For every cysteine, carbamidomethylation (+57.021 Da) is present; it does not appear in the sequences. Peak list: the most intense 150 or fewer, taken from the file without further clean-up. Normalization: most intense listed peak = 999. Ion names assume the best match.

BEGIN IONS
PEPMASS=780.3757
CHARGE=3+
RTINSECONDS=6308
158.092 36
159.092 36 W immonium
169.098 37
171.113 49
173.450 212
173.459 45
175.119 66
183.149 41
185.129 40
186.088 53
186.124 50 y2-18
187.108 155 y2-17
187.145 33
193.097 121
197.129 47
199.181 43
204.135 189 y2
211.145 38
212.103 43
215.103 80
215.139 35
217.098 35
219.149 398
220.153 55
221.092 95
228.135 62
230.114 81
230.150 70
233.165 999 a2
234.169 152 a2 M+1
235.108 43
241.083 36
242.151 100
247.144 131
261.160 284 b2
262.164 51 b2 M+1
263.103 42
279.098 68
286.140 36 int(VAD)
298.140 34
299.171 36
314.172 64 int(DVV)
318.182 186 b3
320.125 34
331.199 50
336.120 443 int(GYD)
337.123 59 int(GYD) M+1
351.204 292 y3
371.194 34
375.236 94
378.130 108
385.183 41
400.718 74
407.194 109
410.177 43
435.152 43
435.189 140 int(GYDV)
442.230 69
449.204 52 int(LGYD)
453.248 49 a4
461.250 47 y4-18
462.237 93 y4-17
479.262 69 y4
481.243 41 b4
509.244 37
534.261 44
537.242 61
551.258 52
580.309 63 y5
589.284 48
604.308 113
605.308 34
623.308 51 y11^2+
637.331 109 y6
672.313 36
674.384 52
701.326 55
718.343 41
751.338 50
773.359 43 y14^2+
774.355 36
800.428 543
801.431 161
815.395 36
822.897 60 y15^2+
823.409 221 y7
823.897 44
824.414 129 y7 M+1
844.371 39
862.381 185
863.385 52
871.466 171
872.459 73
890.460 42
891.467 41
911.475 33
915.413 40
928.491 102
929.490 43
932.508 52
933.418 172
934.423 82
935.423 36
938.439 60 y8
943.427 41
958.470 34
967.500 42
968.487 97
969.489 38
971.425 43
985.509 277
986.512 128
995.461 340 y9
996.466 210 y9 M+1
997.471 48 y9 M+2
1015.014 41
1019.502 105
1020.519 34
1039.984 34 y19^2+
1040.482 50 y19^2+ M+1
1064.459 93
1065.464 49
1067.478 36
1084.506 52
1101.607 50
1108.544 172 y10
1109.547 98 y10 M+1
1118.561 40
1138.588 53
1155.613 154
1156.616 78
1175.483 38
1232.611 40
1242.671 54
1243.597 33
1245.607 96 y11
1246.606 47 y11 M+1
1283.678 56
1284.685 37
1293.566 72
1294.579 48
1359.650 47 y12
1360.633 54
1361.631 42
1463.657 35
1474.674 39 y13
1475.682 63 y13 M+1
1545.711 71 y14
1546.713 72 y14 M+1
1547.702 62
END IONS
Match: FLGYDVVADNHIGDWGTQFGK
Estimated confidence: almost certain, 99%
Modified residues: none | Molecular formula: C108H151N27O32 | Bonds covered: 17 of 20 | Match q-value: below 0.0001 | Protein: Arginine--tRNA ligase (argS, Q8RG14) | Location: 149-169 | Species: Fusobacterium nucleatum | Measured neutral mass: 2338.105 Da | Order not fixed by the main ion series: F1-L2, D5-V6, G20-K21

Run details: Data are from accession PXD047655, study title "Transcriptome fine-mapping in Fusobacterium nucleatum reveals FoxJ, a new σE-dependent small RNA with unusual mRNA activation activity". The sample under study is from Fusobacterium nucleatum subsp. nucleatum ATCC 23726. Recorded for this sample: strain: ATCC 23726; material: cells; genome: NZ_CP028109.1. Digestion: trypsin. The spectra come from Orbitrap Fusion, and fragmentation was by HCD.